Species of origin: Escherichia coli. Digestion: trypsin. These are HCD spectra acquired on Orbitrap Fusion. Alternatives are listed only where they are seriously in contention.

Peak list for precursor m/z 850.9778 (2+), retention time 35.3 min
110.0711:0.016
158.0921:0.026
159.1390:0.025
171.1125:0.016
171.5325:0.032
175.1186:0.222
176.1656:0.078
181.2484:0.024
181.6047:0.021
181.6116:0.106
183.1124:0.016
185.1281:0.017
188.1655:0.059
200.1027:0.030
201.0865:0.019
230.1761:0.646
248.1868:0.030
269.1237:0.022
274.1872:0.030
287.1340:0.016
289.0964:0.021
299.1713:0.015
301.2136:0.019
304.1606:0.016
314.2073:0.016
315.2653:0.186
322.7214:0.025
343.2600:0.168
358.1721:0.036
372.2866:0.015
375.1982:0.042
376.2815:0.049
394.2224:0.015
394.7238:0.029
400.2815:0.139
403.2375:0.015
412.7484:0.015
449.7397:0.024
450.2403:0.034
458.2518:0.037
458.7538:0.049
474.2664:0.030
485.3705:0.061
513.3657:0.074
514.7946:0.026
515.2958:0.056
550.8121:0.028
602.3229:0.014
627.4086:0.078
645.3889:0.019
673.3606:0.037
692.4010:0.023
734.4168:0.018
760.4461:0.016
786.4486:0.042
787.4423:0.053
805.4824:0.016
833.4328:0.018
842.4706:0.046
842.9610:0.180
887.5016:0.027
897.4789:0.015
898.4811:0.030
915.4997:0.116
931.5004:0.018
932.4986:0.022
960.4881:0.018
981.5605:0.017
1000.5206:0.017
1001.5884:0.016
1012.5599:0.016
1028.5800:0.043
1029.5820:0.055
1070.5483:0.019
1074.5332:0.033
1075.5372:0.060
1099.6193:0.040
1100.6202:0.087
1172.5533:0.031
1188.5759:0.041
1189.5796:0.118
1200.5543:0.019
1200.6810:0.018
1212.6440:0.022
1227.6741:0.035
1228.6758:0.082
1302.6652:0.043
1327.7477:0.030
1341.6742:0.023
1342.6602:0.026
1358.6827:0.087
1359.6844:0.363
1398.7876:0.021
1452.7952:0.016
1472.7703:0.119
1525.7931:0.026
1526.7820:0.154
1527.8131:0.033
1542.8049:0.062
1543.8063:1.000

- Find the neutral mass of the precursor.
  1699.941 Da, i.e. (m/z − 1.00728) × 2.

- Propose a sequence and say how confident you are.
  [TMT6plex]-IGLNC[Carbamidomethyl]QLAQVAER, almost certain

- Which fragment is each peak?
  y1-NH3	158.0921
y1	175.1186
y2-NH3	287.1340
int AQV	299.1713
y2	304.1606
a1	315.2653
b1	343.2600
y3-NH3	358.1721
a2	372.2866
y3	375.1982
b2	400.2815
y4	474.2664
a3	485.3705
b3	513.3657
y5	602.3229
b4	627.4086
y6	673.3606
y7	786.4486
b5	787.4423
prec-NH3(2+)	842.4706
a6	887.5016
b6-H2O	897.4789
b6-NH3	898.4811
b6	915.4997
b7	1028.5800
b7 iso1	1029.5820
y9	1074.5332
b8	1099.6193
y10	1188.5759
b9	1227.6741
y12-NH3	1341.6742
y12	1358.6827

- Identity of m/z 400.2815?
  m/z 400.2815 = b2; the first 2 residues (IG), charge 1+.

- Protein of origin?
  Beta-galactosidase (lacZ, P00722), residues 883 to 895.

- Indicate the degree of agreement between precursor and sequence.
  The calculated m/z equals 850.9694; accordingly, the error equals +9.9 ppm.